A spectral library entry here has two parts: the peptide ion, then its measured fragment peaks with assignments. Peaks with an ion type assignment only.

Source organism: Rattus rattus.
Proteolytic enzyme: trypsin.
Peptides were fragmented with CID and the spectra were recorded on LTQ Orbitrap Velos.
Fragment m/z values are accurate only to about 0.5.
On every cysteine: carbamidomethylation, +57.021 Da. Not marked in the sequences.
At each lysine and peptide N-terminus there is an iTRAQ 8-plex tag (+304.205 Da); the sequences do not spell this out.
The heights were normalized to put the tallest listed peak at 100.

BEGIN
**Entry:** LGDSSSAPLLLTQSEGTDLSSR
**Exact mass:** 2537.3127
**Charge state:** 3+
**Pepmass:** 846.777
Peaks
262.19: 100.0 y2
349.35: 53.4 y3
418.35: 35.2 b1
462.42: 37.6 y4
475.44: 10.5 b2
577.38: 39.0 y5
678.48: 26.3 y6
679.59: 12.5 y6+i
717.48: 37.8 y7-H2O
735.41: 63.8 y7
736.53: 39.2 y7+i
851.48: 10.3 b6
864.47: 48.1 y8
865.56: 27.6 y8+i
922.57: 93.0 b7
923.71: 40.9 b7+i
951.55: 63.4 y9
952.60: 23.8 y9+i
1079.62: 17.7 y10
1080.69: 11.3 y10+i
1132.68: 39.2 b9
1133.58: 23.5 b9+i
1162.60: 13.0 y11-H2O
1173.78: 10.5 b21-H2O²⁺
1180.62: 25.9 y11
1181.69: 11.1 y11+i
1245.74: 17.0 b10
1275.70: 10.7 y12-H2O
1358.89: 21.5 b11
1359.91: 16.8 b11+i
END
Match probability: 0.99

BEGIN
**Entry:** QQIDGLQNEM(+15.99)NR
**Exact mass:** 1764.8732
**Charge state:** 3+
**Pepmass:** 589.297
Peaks
281.23: 7.1 b2²⁺
289.22: 11.4 y2
340.39: 11.2 y5²⁺
395.42: 38.2 b4²⁺ or y6-H2O²⁺
433.31: 46.0 b1
436.23: 29.9 y3
460.79: 9.7 y7²⁺
480.35: 39.2 b6²⁺
489.29: 17.7 y8²⁺
535.45: 14.5 b7-H2O²⁺
544.36: 19.4 b7²⁺ or b2-NH3
546.84: 19.8 y9²⁺
548.28: 10.4 y4-NH3
561.36: 74.9 b2
562.34: 25.0 b2+i
565.24: 43.7 y4
566.20: 7.1 y4+i
665.96: 21.6 b9²⁺
674.47: 33.9 b3
679.33: 100.0 y5
680.33: 25.8 y5+i
789.51: 29.0 b4
796.40: 8.4 b11²⁺
807.41: 59.7 y6
808.39: 19.4 y6+i
846.55: 83.8 b5
847.55: 18.2 b5+i
959.58: 23.9 b6
960.57: 14.3 b6+i
1087.66: 7.2 b7
1092.55: 8.7 y9
END
Match probability: 0.99

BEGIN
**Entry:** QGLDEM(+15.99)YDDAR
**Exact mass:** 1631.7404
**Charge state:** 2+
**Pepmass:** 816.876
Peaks
246.25: 100.0 y2
433.39: 29.7 b1
476.26: 13.9 y4
718.54: 24.0 b4
847.52: 18.5 b5
915.55: 26.5 y7
1200.64: 27.4 y10
1387.79: 25.0 b9
END
Match probability: 0.99

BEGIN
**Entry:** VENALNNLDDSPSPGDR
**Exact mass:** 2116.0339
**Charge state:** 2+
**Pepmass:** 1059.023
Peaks
347.17: 7.5 y3
376.41: 23.8 a1
628.58: 47.5 y6
715.47: 97.3 y7
718.53: 11.2 b4
830.55: 100.0 y8
1155.69: 15.5 b8-NH3 or y11-NH3
1172.72: 34.2 y11
1270.92: 21.3 b9-NH3
1286.73: 63.8 y12
1385.73: 36.1 b10-NH3
1402.89: 60.3 b10
1461.80: 8.8 a11
1489.81: 15.7 b11
1566.88: 21.2 y15-H2O
1569.85: 26.2 b12-NH3
1584.73: 40.9 y15
1656.79: 9.3 b13-NH3
END
Match probability: 0.99

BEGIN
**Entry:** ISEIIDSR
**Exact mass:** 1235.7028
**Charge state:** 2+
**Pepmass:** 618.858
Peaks
244.16: 2.7 y2-H2O
245.15: 5.2 y2-NH3
262.19: 87.1 y2
390.36: 4.8 a1
418.36: 26.4 b1
419.34: 2.9 b1+i
487.38: 2.2 b2-H2O
505.35: 5.7 b2
634.42: 10.2 b3
635.43: 2.1 b3+i
732.50: 4.1 y6
733.51: 2.0 y6+i
747.56: 8.1 b4
748.54: 2.8 b4+i
801.48: 1.5 y7-H2O
819.52: 40.6 y7
820.53: 12.8 y7+i
860.60: 6.4 b5
861.58: 2.9 b5+i
957.65: 1.6 b6-H2O
975.64: 100.0 b6
976.61: 41.1 b6+i
END
Match probability: 0.98